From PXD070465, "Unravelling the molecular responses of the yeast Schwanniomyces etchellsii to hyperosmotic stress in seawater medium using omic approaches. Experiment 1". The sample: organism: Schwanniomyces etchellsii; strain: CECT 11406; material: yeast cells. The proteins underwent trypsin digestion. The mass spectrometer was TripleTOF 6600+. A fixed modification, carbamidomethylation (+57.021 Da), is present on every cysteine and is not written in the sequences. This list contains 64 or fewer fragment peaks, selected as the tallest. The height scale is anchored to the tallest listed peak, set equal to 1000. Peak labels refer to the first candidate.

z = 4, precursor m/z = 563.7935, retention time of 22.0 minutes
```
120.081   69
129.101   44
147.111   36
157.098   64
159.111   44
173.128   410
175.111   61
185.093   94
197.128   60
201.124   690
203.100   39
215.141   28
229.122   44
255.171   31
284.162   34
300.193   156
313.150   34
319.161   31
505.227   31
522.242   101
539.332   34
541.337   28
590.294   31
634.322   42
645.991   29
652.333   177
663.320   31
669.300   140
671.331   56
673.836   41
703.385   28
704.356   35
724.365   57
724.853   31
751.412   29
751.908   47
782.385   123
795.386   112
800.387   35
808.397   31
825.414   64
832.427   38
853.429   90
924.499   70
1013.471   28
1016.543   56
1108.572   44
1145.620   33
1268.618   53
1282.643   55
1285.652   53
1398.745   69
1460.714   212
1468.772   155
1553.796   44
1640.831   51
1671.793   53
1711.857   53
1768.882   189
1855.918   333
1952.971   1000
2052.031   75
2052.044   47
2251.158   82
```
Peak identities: 147.11 -> y1, 319.16 -> y3, 590.29 -> y5, 703.39 -> y6, 832.43 -> y7, 1016.54 -> y9, 1282.64 -> y11, 1553.80 -> y14, 1640.83 -> y15, 1711.86 -> y16, 1768.88 -> y17, 1855.92 -> y18, 1952.97 -> y19, 2052.03 -> y20, 201.12 -> b2, 300.19 -> b3, 129.10 -> y1-H2O, 173.13 -> a2, 157.10 -> int PS-CO, 185.09 -> int PS, 197.13 -> int VP, 284.16 -> int VPS, 313.15 -> int PSGA
Leading candidate: SIVPSGASTGIHEALELRDGDK (prob. 99%)
Modifications: none
Formula: C95H158N28O35
Error: +0.2 ppm
Observed mass: 2251.145 Da
Residues whose order the peaks leave open: S1-I2, T9-I11, H12-E13, A14-L15, R18-D19, G20-D21